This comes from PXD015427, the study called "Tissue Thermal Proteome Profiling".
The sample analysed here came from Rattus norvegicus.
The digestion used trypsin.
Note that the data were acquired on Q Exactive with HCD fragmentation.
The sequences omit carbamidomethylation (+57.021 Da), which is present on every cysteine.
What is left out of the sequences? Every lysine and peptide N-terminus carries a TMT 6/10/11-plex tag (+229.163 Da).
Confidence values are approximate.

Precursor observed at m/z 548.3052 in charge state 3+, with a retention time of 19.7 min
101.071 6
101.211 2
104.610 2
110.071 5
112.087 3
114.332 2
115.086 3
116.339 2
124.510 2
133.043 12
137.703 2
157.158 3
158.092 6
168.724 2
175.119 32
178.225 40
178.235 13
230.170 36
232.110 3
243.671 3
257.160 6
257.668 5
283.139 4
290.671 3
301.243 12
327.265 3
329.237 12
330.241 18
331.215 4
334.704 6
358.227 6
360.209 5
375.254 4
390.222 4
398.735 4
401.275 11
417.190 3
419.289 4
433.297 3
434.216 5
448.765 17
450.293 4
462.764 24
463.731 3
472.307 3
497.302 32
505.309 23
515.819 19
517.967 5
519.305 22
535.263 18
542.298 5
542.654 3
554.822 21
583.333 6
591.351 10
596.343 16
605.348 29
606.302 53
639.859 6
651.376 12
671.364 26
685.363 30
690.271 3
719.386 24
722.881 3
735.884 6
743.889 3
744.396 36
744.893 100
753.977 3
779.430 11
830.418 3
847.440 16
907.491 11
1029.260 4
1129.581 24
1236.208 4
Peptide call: QRPGQQIATCVR
Confidence: 99%
Modifications: only the fixed ones
Share of listed intensity explained: 52%
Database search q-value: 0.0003
Ions assigned:
101.071  imm Q
112.087  imm R-NH3
133.043  imm C(cam)
158.092  y1-NH3
175.119  y1
230.170  cleaved tag
257.160  y2-NH3
257.668  b2 2+
283.139  int PGQ
334.704  b4 2+
358.227  b1
390.222  b5-NH3 2+
398.735  b5 2+
417.190  y3-NH3
434.216  y3
462.764  b6 2+
497.302  b2-NH3
519.305  b7 2+
535.263  y4
542.298  precursor-H2O 3+
554.822  b8 2+
596.343  b9-H2O 2+
605.348  b9 2+
606.302  y5
651.376  b4-NH3
685.363  b10 2+
719.386  y6
779.430  b5-NH3
830.418  y7-NH3
847.440  y7
907.491  b6-NH3
1129.581  y10